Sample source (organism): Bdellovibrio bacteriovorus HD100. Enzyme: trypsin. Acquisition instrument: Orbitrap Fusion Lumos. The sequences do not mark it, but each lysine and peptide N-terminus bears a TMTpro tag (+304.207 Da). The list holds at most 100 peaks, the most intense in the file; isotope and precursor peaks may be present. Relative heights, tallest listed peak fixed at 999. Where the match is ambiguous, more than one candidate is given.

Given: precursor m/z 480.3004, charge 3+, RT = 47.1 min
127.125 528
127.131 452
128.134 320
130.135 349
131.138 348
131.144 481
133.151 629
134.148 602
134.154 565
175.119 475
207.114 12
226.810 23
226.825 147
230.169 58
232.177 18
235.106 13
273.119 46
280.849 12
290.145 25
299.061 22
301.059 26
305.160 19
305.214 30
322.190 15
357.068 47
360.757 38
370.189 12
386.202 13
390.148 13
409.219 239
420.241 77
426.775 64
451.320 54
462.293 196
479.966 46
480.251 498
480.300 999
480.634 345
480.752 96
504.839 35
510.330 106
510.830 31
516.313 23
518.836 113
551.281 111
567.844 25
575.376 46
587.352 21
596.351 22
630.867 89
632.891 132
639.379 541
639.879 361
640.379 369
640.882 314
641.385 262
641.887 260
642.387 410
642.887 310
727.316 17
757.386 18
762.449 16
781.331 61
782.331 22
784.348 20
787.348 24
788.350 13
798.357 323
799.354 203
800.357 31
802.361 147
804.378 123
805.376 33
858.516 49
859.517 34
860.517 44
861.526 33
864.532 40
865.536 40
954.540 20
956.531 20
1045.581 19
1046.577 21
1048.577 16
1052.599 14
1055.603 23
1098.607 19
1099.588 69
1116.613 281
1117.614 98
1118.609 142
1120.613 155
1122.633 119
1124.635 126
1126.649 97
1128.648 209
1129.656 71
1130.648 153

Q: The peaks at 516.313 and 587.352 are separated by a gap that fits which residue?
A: The match is alanine (A): gap 71.039, residue mass 71.037.

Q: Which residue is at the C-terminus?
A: It is arginine (R).

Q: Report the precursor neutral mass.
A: That works out to 1437.879 Da: (m/z − 1.00728) × 3.

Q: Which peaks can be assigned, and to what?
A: y1 +R = 175.119, y2 +D = 290.145, y4 +IL = 516.313, y5 +A = 587.352, y6++ +K = 510.330, b1 +D = 420.241, b2++ +K = 426.775, b3++ +A = 462.293, b4++ +I = 518.836, b5++ +L = 575.376, b6++ +D = 632.891, y2-NH3 = 273.119, y3-NH3 = 386.202, precursor+++ = 480.300, whole tag = 305.214, tag reporter = 127.125, tag reporter = 127.131, tag reporter = 128.134, tag reporter = 130.135, tag reporter = 131.138, tag reporter = 131.144, tag reporter = 133.151, tag reporter = 134.148, tag reporter = 134.154, precursor+++ M+1 = 480.634, y6++ M+1 = 510.830

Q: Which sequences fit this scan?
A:
1. DKAILDR: near certain, 99%